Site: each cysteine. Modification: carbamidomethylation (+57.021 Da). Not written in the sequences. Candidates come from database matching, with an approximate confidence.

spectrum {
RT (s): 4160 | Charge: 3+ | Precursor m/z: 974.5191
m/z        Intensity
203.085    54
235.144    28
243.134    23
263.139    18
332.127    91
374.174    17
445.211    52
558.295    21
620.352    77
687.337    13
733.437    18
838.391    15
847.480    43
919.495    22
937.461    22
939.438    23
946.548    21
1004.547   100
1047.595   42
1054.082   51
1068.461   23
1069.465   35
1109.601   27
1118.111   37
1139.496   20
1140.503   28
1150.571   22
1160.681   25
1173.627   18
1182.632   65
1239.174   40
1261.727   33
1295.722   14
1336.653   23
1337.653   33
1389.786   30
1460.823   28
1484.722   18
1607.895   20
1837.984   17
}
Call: AMELLEQVGLTEFAQTLTVNLPYGRK (confidence 0.99)
Theoretical neutral mass: 2920.5368 Da; Precursor mass error: -0.5 ppm; Matched intensity: 76%; Cleavages seen: 18 of 25; Neutral mass: 2920.535 Da; Residues the ladder does not order: A1-M2, G9-L10, T11-E12, P22-K26
Peak annotations: b2 at 203.085, internal EL at 243.134, b3 at 332.127, internal MEL at 374.174, b4 at 445.211, b5 at 558.295, y5 at 620.352, b6 at 687.337, y6 at 733.437, y7 at 847.480, y16++ at 919.495, y8 at 946.548, y18++ at 1004.547, y9 at 1047.595, y19++ at 1054.082, y20-NH3++ at 1109.601, y20++ at 1118.111, y10 at 1160.681, y21-H2O++ at 1173.627, y21++ at 1182.632, y22++ at 1239.174, y11 at 1261.727, y23++ at 1295.722, y12 at 1389.786, y13 at 1460.823, y14 at 1607.895, y16 at 1837.984

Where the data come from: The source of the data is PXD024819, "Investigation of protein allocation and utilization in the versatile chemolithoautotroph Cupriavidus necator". The sample analysed here came from Cupriavidus necator H16. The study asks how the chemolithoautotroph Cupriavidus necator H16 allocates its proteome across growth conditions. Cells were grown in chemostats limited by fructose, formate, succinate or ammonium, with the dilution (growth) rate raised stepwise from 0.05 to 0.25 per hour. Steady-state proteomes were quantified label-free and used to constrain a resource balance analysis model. Sample conditions: strain: H16 (DSM 428); genome: GCA_000009285.2; material: whole cells; setting: chemostat steady state; medium: minimal medium, ammonium limitation (fructose carbon source); dilution rate: 0.20 per hour. The protease here was trypsin. The measurements used Q Exactive HF as the mass spectrometer and HCD for fragmentation.